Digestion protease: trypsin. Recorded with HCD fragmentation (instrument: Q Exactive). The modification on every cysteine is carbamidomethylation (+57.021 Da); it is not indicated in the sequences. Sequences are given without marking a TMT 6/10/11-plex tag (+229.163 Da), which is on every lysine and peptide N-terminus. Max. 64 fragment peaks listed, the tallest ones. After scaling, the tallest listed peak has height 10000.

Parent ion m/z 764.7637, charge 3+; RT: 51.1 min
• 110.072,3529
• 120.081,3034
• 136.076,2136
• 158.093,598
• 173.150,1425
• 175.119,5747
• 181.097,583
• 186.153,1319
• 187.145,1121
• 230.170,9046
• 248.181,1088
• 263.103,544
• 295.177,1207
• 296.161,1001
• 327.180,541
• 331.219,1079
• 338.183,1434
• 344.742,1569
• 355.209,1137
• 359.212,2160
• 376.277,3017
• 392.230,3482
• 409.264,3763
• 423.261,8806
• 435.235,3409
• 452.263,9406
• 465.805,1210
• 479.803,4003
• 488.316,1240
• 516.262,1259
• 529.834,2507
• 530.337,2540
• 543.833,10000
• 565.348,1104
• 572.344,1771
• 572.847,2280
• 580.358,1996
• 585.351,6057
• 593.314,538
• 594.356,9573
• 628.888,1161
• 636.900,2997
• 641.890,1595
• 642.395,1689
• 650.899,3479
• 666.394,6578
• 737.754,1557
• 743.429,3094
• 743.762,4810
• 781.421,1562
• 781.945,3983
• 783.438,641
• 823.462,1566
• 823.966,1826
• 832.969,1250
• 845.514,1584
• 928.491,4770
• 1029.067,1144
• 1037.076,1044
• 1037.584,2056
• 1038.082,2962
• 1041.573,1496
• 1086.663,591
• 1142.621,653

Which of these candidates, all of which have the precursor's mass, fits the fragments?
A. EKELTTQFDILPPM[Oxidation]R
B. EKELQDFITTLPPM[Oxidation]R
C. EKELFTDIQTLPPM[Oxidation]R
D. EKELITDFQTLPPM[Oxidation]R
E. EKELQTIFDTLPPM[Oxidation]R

Choice E (EKELQTIFDTLPPM[Oxidation]R). Matches (b and y ions) = 6 for A, 9 for B, 7 for C, 7 for D and 11 for E.

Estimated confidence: high
Matched peaks: [(175.119, "y1"), (516.262, "y4"), (359.212, "b1"), (845.514, "b3"), (423.261, "b3++"), (479.803, "b4++"), (1086.663, "b5"), (543.833, "b5++"), (594.356, "b6++"), (650.899, "b7++"), (781.945, "b9++"), (158.093, "y1-NH3"), (355.209, "y3-CH4SO"), (452.263, "y4-CH4SO"), (565.348, "y5-CH4SO"), (666.394, "y6-CH4SO"), (781.421, "y7-CH4SO"), (928.491, "y8-CH4SO"), (1041.573, "y9-CH4SO"), (1142.621, "y10-CH4SO"), (585.351, "b6-H2O++"), (641.890, "b7-H2O++"), (823.462, "b10-H2O++"), (331.219, "a1"), (743.429, "precursor-CH4SO+++"), (120.081, "immonium F"), (230.170, "cleaved tag"), (642.395, "b7-H2O++ isotope"), (743.762, "precursor-CH4SO+++ isotope"), (823.966, "b10-H2O++ isotope")]